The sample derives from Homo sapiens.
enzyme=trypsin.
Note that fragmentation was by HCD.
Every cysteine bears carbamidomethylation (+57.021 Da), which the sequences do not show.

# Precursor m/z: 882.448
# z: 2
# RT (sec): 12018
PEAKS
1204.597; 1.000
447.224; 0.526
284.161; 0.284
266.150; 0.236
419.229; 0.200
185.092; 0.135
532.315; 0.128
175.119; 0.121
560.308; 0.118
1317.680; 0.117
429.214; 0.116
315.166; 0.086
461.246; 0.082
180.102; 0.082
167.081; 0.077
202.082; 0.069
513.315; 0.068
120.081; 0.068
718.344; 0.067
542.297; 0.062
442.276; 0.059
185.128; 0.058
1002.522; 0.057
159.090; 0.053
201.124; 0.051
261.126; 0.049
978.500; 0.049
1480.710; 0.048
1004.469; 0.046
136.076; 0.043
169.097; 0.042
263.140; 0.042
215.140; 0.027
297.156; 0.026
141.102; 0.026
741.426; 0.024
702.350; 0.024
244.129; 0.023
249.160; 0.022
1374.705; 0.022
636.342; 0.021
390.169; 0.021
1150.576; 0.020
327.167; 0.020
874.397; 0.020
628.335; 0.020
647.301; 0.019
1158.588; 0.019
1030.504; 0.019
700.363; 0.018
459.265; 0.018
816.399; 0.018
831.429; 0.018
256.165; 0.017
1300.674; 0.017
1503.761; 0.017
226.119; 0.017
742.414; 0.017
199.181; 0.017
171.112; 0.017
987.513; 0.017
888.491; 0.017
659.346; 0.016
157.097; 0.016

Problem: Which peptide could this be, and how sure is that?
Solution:
  PSVYIPEFIAAN[+0.9840]QSAR | high

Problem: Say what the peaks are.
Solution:
mz,ion
120.081,F immonium
136.076,Y immonium
157.097,a2
167.081,b2-H2O
175.119,y1
185.092,b2
185.128,IA internal
256.165,a3
263.140,VY internal
266.150,b3-H2O
284.161,b3
419.229,a4
429.214,b4-H2O
447.224,b4
461.246,y4
532.315,a5
542.297,b5-H2O
560.308,b5
659.346,y12++
718.344,y7
831.429,y8
978.500,y9
1204.597,y11
1317.680,y12

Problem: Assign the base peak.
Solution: m/z 1204.597, ion y11, the last 11 residues (PEFIAANQSAR), charge 1+.

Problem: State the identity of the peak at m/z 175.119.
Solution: m/z 175.119, ion y1, the last residue (R), charge 1+.